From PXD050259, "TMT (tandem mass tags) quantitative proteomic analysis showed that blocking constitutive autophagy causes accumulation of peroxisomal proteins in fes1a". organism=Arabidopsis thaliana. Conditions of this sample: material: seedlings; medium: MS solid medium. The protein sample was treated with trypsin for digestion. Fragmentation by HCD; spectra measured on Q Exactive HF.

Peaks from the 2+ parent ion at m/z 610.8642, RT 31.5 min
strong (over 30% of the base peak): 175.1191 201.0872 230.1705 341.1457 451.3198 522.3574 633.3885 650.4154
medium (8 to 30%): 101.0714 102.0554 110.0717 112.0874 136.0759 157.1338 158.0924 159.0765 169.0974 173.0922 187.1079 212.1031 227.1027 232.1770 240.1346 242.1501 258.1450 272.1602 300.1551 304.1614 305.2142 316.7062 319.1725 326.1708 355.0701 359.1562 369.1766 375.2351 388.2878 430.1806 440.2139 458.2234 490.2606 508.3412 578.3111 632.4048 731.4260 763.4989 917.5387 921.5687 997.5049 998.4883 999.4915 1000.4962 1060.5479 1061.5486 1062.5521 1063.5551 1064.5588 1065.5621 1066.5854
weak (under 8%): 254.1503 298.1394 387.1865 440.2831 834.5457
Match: AEVSAIQAK[+304.2071] (99%)
Modified residues: a TMTpro tag on K9
Molecular formula: C47[13C]7H94N12[15N]2O17
Monoisotopic mass: 1219.7097 Da
Share of listed intensity explained: 54%
Backbone bonds with an ion: 7 of 8
Protein: Chaperone protein ClpC1, chloroplastic (CLPC1, Q9FI56)
Position in protein: 545-553
Species: Arabidopsis thaliana
Fragment matches:
immonium Q	101.0714
immonium E	102.0554
internal SA	159.0765
internal VS-H2O	169.0974
a2	173.0922
internal VS	187.1079
b2	201.0872
internal VSA-H2O	240.1346
internal IQ	242.1501
internal VSA	258.1450
a3	272.1602
b3	300.1551
intact tag	305.2142
b4-H2O	369.1766
b4	387.1865
b5-H2O	440.2139
y1	451.3198
b5	458.2234
y2	522.3574
y3-H2O	632.4048
y3-NH3	633.3885
y3	650.4154
y4	763.4989
y6	921.5687